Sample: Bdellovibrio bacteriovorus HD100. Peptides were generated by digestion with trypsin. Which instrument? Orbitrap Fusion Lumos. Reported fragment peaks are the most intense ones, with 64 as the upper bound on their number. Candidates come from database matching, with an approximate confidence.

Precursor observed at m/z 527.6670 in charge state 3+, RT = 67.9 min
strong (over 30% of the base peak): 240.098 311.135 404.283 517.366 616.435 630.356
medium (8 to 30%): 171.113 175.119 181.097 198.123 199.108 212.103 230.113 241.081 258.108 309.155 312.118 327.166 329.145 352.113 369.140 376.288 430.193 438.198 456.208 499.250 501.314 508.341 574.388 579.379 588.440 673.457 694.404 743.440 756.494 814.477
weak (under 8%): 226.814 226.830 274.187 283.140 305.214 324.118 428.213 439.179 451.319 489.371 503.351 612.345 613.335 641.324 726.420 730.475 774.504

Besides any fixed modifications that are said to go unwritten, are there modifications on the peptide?
Yes, the peptide is modified: a TMTpro tag on the N-terminus and a TMTpro tag on K10.

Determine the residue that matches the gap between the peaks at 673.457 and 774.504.
The separation is 101.047, consistent with threonine (T) at residue mass 101.048.

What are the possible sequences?
(tmtpro)-VVAVTIDAGK(tmtpro)
Assignment confidence: confident, 99%
Alternatives: none found

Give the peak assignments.
305.214 [cleaved tag]; 376.288 [a1]; 404.283 [b1]; 451.319 [y1]; 503.351 [b2]; 508.341 [y2]; 574.388 [b3]; 579.379 [y3]; 673.457 [b4]; 694.404 [y4]; 756.494 [b5-H2O]; 774.504 [b5]

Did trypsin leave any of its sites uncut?
No missed cleavages.

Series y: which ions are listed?
y1, y2, y3 and y4.